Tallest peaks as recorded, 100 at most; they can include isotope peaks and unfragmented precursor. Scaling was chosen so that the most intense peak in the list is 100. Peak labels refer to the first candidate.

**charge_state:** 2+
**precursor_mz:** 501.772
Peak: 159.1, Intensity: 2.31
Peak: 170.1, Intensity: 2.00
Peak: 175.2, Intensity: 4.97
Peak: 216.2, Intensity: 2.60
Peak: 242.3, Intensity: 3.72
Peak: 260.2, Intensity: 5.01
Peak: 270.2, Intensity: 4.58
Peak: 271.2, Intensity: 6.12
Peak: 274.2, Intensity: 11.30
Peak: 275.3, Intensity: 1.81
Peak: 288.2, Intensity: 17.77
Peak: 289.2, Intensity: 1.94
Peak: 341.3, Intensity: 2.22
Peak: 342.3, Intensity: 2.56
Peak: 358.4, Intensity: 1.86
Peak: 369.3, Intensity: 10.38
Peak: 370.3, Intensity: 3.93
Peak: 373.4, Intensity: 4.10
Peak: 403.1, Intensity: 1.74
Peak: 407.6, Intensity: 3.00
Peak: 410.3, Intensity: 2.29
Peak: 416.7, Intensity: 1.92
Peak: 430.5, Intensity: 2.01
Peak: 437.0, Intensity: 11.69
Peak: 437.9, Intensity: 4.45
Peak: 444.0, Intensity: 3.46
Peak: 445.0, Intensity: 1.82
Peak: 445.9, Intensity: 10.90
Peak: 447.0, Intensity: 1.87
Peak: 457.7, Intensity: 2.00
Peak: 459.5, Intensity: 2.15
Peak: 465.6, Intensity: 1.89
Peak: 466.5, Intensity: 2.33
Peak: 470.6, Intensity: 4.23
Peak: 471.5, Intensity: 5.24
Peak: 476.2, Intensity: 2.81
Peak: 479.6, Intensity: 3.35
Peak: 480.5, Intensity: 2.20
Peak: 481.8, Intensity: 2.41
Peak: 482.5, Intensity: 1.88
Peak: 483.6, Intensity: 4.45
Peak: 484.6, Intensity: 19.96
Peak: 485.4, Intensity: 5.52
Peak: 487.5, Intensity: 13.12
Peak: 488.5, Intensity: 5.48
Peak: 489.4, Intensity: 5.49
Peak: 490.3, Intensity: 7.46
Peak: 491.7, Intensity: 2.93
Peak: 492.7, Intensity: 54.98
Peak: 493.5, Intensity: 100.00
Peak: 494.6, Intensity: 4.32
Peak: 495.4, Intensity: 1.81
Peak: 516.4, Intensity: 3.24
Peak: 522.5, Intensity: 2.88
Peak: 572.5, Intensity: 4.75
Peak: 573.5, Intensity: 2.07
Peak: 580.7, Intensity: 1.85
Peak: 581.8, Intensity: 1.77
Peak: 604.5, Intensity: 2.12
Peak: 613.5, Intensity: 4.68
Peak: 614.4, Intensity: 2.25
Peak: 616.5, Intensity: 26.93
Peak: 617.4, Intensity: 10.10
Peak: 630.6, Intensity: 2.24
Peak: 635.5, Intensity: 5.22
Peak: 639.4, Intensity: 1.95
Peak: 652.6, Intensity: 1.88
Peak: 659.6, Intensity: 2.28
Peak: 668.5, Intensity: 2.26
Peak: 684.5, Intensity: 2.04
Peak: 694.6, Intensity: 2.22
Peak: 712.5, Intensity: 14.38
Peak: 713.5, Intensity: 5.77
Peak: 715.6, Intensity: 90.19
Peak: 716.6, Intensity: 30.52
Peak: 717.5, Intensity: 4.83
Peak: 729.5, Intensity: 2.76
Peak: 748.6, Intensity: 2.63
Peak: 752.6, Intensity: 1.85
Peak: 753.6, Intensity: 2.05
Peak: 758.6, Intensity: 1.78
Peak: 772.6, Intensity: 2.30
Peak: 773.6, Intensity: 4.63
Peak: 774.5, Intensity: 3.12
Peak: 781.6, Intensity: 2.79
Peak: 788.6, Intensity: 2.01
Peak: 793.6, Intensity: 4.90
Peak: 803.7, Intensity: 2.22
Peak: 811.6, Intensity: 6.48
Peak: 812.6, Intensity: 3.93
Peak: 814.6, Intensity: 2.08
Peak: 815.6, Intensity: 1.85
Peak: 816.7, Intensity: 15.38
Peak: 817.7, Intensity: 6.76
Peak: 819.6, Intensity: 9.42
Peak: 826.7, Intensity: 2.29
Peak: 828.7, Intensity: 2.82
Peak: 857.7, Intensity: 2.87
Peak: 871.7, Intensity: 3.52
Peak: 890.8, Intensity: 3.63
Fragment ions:
y1	175.2
a2	260.2
b2-H2O	270.2
y2	274.2
b2	288.2
b3-H2O	369.3
y3	373.4
y4	487.5
y4 isotope	488.5
precursor-H2O^2	492.7
b4	516.4
b5-NH3	613.5
b5-NH3 isotope	614.4
y5	616.5
y5 isotope	617.4
b6-NH3	712.5
b6-NH3 isotope	713.5
y6	715.6
y6 isotope	716.6
b6	729.5
b7-NH3	811.6
b7-NH3 isotope	812.6
y7	816.7
y7 isotope	817.7
Assignment: WTVENVVR
Estimated confidence: confident
Mods: none
Molecular formula: C45H71N13O13
Theoretical neutral mass: 1001.5294 Da
Intensity explained: 50%
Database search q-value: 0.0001
Source protein: UspA domain-containing protein (SELMODRAFT_155902, D8RRV6)
Location: 25-32
Neutral mass: 1001.529 Da
Stretches of unproven order: none

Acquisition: Biological source: Selaginella moellendorffii. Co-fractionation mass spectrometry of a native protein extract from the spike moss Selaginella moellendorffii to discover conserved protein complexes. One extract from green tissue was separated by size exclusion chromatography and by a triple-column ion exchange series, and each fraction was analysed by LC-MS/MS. Conditions of this sample: run type: fraction series; material: green tissue; extract: native protein extract, size exclusion chromatography; fraction: SEC fraction 20. The peptides result from digestion with trypsin. Data were collected on Orbitrap Fusion Lumos. Fragment m/z values are accurate only to about 0.5.